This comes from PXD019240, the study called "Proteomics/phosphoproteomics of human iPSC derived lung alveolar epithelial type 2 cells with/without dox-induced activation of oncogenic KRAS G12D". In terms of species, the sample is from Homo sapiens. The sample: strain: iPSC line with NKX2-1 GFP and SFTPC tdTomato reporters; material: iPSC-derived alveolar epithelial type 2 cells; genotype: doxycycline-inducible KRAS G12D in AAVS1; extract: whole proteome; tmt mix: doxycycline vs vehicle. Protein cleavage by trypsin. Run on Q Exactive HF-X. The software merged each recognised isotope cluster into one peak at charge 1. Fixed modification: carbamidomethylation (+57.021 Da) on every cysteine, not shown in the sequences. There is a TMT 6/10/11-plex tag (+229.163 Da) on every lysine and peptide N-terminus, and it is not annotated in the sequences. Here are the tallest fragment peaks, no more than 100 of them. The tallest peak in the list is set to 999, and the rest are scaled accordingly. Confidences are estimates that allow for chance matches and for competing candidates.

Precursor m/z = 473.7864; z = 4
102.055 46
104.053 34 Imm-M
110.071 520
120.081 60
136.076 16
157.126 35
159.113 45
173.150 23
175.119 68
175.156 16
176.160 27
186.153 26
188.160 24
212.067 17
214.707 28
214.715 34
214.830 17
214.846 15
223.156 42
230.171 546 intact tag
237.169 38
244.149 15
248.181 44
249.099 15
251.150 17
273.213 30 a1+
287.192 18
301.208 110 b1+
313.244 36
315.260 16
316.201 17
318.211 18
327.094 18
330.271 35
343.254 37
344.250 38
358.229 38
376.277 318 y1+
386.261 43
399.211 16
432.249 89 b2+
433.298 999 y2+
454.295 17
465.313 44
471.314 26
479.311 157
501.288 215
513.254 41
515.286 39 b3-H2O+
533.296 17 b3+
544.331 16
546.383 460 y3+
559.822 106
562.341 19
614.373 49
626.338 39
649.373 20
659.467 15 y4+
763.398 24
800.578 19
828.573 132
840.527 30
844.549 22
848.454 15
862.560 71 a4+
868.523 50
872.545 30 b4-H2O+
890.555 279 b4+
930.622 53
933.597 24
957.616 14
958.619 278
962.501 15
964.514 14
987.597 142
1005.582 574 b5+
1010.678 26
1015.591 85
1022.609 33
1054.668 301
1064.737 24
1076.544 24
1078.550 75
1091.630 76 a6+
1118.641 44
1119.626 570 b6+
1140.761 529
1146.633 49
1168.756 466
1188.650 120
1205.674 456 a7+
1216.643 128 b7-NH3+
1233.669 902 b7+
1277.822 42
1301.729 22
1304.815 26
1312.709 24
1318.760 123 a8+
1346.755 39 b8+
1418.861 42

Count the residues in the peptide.
A total of 11 residues.

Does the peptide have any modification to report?
No, none to report.

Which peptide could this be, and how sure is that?
* AMTKDNNLLGK - confident